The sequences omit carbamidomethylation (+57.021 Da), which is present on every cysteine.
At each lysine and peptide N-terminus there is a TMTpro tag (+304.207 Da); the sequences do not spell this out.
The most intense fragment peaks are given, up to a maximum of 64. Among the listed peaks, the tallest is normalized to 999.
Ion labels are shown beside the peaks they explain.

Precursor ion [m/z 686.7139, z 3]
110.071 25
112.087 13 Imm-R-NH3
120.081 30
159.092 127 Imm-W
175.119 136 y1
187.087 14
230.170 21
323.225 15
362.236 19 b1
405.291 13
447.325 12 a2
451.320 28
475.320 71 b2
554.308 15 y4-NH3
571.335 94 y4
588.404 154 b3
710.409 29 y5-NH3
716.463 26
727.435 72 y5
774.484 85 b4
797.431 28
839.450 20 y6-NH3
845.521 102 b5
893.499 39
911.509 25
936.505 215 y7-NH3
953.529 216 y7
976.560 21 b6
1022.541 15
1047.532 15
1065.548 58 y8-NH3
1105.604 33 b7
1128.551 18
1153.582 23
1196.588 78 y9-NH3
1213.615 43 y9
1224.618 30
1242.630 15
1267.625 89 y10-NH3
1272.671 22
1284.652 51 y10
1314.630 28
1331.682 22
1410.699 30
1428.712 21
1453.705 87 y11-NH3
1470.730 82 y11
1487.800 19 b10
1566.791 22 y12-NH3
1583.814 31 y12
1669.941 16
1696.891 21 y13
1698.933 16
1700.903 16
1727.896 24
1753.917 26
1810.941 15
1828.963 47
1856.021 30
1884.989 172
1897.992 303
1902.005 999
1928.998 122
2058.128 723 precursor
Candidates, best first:
1. GLIWAMEPERPLWR - confident, 99%
PTMs: only the fixed ones
Formula: C90[13C]7H149N23[15N]2O22S
Calculated mass: 2057.1205 Da
Error: -0.3 ppm
Explained intensity: 54%
Organism: Rattus norvegicus
Precursor neutral mass: 2057.120 Da
Stretches of unproven order: P8-E9, P11-W13

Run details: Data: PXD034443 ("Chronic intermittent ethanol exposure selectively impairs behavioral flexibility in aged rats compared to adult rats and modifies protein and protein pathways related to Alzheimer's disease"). The sample material stems from Rattus norvegicus. Experimental condition: material: hippocampus; time: young adult (8 weeks old at start); tmt mix: ethanol gavage and water gavage rats; fraction: 16. Protein digestion was performed with trypsin. The instrument used was Q Exactive HF.